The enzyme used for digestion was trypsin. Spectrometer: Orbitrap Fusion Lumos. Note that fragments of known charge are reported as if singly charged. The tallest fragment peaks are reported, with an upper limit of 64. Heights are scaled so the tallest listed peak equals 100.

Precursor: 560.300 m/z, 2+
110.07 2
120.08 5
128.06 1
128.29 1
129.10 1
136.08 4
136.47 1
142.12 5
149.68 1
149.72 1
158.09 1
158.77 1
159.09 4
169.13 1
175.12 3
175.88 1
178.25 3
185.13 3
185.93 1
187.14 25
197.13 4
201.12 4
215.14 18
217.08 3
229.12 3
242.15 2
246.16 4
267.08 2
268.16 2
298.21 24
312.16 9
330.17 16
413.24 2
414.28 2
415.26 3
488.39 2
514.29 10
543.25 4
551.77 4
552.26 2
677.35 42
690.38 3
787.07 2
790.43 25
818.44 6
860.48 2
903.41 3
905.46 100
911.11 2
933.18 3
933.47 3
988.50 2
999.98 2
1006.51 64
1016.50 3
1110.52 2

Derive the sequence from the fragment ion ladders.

The neutral mass of the precursor (m/z 560.300, 2+) is 1118.585 Da.

With water plus a proton (19.018) as the starting point, the y ladder from the C-terminus reads:
y1 185.13: +166.11 = R(+10.01)
y2 298.21: +113.08 = L/I
y3 413.24: +115.03 = D
y4 514.29: +101.05 = T
y5 677.35: +163.06 = Y
y6 790.43: +113.08 = L/I
y7 905.46: +115.03 = D
y8 1006.51: +101.05 = T
Last y ion to MH+: 113.08 = L/I

The b ions, taken from the N-terminus, build up from a proton (1.007):
b2 215.14: +214.13 = a mass that would fit L/I + T
b3 330.17: +115.03 = D

The match is ITDLYTDLR[+10.0083] (calculated mass 1118.585 Da). The steps do not tell L from I, so the letters chosen there are not shown by the ladders.

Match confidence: 99%
Annotation:
imm. Y: 136.08
y1: 185.13
a2: 187.14
b2-H2O: 197.13
internal DL-CO: 201.12
b2: 215.14
internal TD: 217.08
internal DL: 229.12
y2: 298.21
b3-H2O: 312.16
b3: 330.17
y3: 413.24
y4: 514.29
y5: 677.35
y6: 790.43
y7: 905.46
y8-H2O: 988.50
y8: 1006.51